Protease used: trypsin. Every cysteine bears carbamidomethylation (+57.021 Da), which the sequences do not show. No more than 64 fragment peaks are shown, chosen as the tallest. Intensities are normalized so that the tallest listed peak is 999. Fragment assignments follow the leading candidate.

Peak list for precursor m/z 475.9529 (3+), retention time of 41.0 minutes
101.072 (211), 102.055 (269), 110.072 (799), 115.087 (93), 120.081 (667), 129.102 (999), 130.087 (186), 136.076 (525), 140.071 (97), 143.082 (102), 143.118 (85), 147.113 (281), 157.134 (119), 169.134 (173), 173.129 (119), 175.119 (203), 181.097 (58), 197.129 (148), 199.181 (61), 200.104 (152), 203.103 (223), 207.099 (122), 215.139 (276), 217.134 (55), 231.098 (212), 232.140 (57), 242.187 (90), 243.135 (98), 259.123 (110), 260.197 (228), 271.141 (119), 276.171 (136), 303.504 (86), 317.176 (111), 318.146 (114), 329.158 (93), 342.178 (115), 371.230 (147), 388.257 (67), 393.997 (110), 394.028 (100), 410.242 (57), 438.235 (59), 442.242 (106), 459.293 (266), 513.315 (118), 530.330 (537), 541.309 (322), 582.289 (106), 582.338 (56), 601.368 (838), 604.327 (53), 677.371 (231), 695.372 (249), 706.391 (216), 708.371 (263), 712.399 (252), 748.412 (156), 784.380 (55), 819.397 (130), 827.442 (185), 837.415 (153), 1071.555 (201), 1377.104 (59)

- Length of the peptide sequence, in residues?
  It has 13 residues.

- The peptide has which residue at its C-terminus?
  K (lysine).

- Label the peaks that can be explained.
  y1 147.113, y2 260.197, y3 388.257, y4 459.293, y5 530.330, y6 601.368, b2 242.187, b6 712.399, y1-H2O 129.102, y1-NH3 130.087, y3-NH3 371.230, b3-H2O++ 169.134, b6-NH3 695.372, internal AAQ 271.141, internal NNL 342.178, immonium Q 101.072, immonium E 102.055

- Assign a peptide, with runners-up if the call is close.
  {"LKLENNLAAAQLK": "99%"}

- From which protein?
  peptidylprolyl isomerase (A0A3Q0KES4), residues 243 to 255; number of other genes with the same peptide: 1.